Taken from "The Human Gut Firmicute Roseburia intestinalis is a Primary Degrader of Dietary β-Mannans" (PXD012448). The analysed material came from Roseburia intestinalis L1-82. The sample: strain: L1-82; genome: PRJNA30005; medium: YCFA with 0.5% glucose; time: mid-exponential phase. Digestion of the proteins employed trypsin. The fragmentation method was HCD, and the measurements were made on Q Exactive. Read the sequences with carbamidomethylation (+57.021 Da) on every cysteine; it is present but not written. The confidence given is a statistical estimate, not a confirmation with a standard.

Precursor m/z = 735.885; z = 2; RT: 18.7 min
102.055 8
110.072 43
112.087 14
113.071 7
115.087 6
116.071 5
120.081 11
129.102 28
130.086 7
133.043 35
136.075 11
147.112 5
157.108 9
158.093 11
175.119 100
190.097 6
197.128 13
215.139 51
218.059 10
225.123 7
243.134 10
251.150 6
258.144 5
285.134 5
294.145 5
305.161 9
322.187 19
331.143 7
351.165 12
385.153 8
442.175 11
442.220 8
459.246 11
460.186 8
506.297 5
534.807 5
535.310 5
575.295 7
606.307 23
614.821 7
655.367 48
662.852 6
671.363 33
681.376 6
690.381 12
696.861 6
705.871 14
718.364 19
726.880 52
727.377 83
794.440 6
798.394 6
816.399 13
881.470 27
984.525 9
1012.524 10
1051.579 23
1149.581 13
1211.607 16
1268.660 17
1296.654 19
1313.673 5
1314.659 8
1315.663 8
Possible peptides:
#1 ELCGLSRPVHFR - firm
PTMs: only the fixed ones; Matched intensity: 83%; Bonds covered: 8 of 11; Observed mass: 1469.755 Da; Order taken from the database: L5-R7, P8-V9
Annotated peaks:
175.119,y1
322.187,y2
459.246,y3
655.367,y5
506.297,y8 2+
534.807,y9 2+
614.821,y10 2+
671.363,y11 2+
243.134,b2
460.186,b4
816.399,b7
1012.524,b9
1149.581,b10
575.295,b10 2+
1296.654,b11
157.108,y1-H2O
158.093,y1-NH3
305.161,y2-NH3
442.220,y3-NH3
794.440,y6-NH3
881.470,y7-NH3
1051.579,y9-NH3
1211.607,y10-NH3
606.307,y10-NH3 2+
662.852,y11-NH3 2+
225.123,b2-H2O
385.153,b3-H2O
442.175,b4-H2O
798.394,b7-H2O
102.055,a1
215.139,a2
984.525,a9
1268.660,a11
726.880,precursor-H2O 2+
727.377,precursor-NH3 2+
197.128,int(PV)
218.059,int(CG)
258.144,int(GLS)
285.134,int(HF)
331.143,int(LCG)
110.072,H immonium
112.087,R-NH3 immonium
120.081,F immonium
133.043,C(cam) immonium
535.310,y9 2+ 13C